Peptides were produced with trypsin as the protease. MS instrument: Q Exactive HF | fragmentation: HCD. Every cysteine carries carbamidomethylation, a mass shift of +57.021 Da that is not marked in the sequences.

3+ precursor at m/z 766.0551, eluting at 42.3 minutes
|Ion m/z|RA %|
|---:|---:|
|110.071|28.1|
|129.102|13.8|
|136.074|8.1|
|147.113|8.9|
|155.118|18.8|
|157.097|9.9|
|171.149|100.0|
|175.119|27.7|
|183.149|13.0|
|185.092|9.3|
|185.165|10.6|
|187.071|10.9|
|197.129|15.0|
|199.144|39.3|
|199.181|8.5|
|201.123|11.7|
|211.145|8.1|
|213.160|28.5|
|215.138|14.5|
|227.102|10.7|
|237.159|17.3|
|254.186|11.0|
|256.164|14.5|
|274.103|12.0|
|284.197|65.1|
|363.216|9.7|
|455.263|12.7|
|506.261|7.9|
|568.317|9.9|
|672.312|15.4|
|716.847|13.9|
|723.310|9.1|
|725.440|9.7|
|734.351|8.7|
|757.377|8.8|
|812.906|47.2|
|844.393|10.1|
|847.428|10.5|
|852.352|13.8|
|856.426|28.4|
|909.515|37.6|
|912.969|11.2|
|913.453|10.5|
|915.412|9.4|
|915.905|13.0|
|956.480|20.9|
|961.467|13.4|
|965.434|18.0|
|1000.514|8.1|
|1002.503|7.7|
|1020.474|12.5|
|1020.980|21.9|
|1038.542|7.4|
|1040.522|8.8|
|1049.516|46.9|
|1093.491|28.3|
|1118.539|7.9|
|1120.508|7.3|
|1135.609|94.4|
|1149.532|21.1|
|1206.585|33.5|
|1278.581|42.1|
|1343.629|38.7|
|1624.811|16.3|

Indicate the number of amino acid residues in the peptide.
21 residues in total.

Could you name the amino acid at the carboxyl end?
The residue is arginine (R).

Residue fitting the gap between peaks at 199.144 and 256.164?
The residue matching the gap of 57.020 is glycine (G), residue mass 57.021.

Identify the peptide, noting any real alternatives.
VVGESISPALHLQLEETTGCR
Assignment confidence: 99%
Lower-ranked matches: none found

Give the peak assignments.
171.149 a2; 812.906 y14++; 1049.516 y19++; 199.144 b2; 1343.629 y11; 1206.585 y10; 856.426 y15++; 1093.491 y9; 110.071 imm. H; 175.119 y1; 956.480 y17++; 965.434 y8; 1624.811 y14; 672.312 y11++; 256.164 b3; 129.102 internal VG-CO; 852.352 y7; 274.103 internal GES; 201.123 internal SI; 912.969 y16++; 187.071 internal GE; 847.428 y15-H2O++; 157.097 internal VG; 185.092 internal SP; 723.310 y6; 1040.522 y19-H2O++